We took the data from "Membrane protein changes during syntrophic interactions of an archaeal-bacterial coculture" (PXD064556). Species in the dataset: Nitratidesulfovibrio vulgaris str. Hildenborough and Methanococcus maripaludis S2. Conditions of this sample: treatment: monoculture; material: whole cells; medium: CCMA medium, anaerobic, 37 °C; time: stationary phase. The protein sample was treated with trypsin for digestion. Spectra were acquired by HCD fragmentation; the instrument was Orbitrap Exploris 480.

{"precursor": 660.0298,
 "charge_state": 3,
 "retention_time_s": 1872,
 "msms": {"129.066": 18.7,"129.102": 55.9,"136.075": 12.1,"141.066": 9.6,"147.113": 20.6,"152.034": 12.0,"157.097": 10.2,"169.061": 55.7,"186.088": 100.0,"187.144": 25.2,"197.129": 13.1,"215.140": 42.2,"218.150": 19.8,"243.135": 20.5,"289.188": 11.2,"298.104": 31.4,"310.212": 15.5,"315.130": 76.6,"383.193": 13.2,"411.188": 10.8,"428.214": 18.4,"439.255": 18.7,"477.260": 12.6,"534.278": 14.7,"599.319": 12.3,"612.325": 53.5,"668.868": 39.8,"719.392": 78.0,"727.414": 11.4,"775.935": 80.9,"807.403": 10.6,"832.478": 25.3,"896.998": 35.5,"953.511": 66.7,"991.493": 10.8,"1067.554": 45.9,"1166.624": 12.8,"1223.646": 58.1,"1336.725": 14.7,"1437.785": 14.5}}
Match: GQEIITIGVNPEKFYAAK 99%
Modifications: none; Elemental formula: C91H144N22O27; Mass error: +5.3 ppm; Share of listed intensity explained: 91%; Backbone bonds with an ion: 14 of 17; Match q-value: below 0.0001; Protein match: Large ribosomal subunit protein uL16 (rpl10e, Q6LXR0); Residues: 129-146; Residues whose order the peaks leave open: G1-Q2, P11-E12, F14-Y15
Assigned peaks: 129.102 = y1-H2O+, 136.075 = immonium Y, 147.113 = y1+, 157.097 = int. GV, 169.061 = b2-NH3+, 186.088 = b2+, 187.144 = int. IT-CO, 197.129 = int. IT-H2O, 215.140 = int. IT, 218.150 = y2+, 243.135 = int. EI, 289.188 = y3+, 298.104 = b3-NH3+, 315.130 = b3+, 411.188 = b4-NH3+, 428.214 = b4+, 477.260 = y8++, 534.278 = y9++, 599.319 = y5+, 612.325 = y11++, 668.868 = y12++, 719.392 = y13++, 727.414 = y6+, 775.935 = y14++, 832.478 = y15++, 896.998 = y16++, 953.511 = y8+, 1067.554 = y9+, 1166.624 = y10+, 1223.646 = y11+, 1336.725 = y12+, 1437.785 = y13+